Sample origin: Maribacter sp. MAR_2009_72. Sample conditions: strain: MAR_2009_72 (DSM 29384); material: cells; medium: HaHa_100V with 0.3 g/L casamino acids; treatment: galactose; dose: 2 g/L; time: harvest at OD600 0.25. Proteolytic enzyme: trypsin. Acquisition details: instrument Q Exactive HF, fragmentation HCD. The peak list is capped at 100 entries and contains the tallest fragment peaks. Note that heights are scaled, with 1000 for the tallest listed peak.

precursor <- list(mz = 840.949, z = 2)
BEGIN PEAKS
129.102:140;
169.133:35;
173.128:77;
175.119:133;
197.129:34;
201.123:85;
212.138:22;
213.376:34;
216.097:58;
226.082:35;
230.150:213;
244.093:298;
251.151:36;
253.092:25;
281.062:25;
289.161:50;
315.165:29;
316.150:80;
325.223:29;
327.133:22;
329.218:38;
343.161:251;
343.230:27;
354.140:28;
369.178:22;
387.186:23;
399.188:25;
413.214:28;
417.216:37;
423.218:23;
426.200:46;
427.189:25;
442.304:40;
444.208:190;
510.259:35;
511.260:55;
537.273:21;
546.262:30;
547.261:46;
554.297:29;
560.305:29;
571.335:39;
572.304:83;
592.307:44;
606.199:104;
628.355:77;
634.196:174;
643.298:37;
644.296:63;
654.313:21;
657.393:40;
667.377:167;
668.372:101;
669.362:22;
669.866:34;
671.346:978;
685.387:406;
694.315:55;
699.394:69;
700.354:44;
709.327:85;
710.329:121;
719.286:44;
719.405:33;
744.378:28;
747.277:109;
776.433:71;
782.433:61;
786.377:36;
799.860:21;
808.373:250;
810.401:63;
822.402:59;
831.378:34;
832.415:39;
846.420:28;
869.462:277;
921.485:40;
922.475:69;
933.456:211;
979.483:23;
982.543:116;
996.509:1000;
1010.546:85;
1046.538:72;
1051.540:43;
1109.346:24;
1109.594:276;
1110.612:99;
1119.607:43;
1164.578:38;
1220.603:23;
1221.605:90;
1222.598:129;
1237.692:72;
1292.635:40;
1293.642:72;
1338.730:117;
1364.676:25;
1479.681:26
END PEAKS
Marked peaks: nothing assigned
Candidates: unidentified